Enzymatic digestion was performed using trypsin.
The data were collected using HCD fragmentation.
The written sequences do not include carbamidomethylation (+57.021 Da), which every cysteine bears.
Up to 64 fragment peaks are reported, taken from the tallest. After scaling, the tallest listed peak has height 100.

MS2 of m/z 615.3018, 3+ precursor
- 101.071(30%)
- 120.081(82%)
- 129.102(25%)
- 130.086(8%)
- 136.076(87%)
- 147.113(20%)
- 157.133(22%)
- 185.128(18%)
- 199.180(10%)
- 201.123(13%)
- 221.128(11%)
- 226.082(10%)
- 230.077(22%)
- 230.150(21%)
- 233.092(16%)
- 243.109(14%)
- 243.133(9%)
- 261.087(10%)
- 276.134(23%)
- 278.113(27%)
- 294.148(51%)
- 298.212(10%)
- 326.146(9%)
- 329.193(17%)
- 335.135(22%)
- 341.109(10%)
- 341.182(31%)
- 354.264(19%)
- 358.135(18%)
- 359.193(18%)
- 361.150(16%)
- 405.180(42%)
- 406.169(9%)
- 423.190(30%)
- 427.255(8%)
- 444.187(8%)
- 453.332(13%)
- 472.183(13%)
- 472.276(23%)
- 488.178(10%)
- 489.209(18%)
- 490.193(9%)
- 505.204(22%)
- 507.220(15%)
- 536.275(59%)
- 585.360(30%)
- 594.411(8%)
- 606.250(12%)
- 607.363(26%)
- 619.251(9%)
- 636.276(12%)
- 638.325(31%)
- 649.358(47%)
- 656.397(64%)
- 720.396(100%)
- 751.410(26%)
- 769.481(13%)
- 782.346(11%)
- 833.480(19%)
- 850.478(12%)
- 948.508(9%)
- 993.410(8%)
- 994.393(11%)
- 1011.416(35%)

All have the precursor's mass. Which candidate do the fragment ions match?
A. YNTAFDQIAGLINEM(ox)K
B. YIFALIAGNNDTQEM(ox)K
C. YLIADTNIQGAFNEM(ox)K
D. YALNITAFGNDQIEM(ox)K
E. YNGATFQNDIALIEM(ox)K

The answer is YNGATFQNDIALIEM(ox)K, option E.

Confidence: firm, 99%
Peak labels: 101.071 imm(Q) | 120.081 imm(F) | 129.102 y1-18 | 130.086 y1-17 | 136.076 imm(Y) | 147.113 y1 | 157.133 internal-IA-28 | 185.128 internal-IA | 230.077 internal-ND | 230.150 y2-64 | 243.109 internal-QN | 243.133 internal-IE | 261.087 b2-17 | 276.134 internal-FQ | 278.113 b2 | 294.148 y2 | 298.212 internal-IAL | 335.135 b3 | 358.135 internal-QND | 359.193 y3-64 | 405.180 y3-18 | 406.169 b4 | 423.190 y3 | 427.255 internal-ALIE | 472.276 y4-64 | 489.209 b5-18 | 490.193 b5-17 | 505.204 internal-FQND | 507.220 b5 | 536.275 y4 | 585.360 y5-64 | 636.276 b6-18 | 649.358 y5 | 656.397 y6-64 | 720.396 y6 | 769.481 y7-64 | 782.346 b7 | 833.480 y7 | 948.508 y8 | 993.410 b9-18 | 994.393 b9-17 | 1011.416 b9